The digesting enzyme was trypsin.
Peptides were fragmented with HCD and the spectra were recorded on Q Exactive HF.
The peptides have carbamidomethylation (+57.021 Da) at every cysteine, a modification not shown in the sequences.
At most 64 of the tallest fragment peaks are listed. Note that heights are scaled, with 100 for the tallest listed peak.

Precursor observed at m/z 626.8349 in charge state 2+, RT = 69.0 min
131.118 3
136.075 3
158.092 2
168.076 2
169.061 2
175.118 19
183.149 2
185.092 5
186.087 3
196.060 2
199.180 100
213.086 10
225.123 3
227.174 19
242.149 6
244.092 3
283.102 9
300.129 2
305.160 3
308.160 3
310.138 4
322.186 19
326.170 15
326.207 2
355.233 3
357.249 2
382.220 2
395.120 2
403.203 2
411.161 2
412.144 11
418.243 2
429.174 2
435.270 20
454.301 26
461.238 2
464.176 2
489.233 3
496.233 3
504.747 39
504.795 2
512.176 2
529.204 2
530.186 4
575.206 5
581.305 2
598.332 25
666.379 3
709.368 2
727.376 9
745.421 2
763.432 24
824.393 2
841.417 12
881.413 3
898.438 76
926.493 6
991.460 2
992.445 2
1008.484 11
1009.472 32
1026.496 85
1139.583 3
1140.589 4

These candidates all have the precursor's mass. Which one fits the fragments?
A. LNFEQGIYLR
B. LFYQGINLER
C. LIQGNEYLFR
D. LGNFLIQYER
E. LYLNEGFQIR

C (LIQGNEYLFR). Count the b and y ions that match: 2 for A, 2 for B, 11 for C, 2 for D and 2 for E.

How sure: almost certain
Peak labels: 175.12 -> y1 | 322.19 -> y2 | 435.27 -> y3 | 598.33 -> y4 | 727.38 -> y5 | 841.42 -> y6 | 898.44 -> y7 | 1026.50 -> y8 | 1139.58 -> y9 | 227.17 -> b2 | 355.23 -> b3 | 158.09 -> y1-NH3 | 305.16 -> y2-NH3 | 418.24 -> y3-NH3 | 581.31 -> y4-NH3 | 709.37 -> y5-H2O | 824.39 -> y6-NH3 | 881.41 -> y7-NH3 | 1008.48 -> y8-H2O | 1009.47 -> y8-NH3 | 504.75 -> y8-H2O^2 | 199.18 -> a2 | 186.09 -> int(QG) | 242.15 -> int(IQ) | 244.09 -> int(NE) | 300.13 -> int(QGN) | 429.17 -> int(QGNE) | 464.18 -> int(GNEY) | 136.08 -> immonium Y | 1140.59 -> y9 13C
Apparently also in the isolation window: DPIYPPDPPIK [z=2] - 213.09 -> b2 | 326.17 -> b3 | 357.25 -> y3 | 454.30 -> y4 | 489.23 -> b4 | 666.38 -> y6 | 763.43 -> y7 | 926.49 -> y8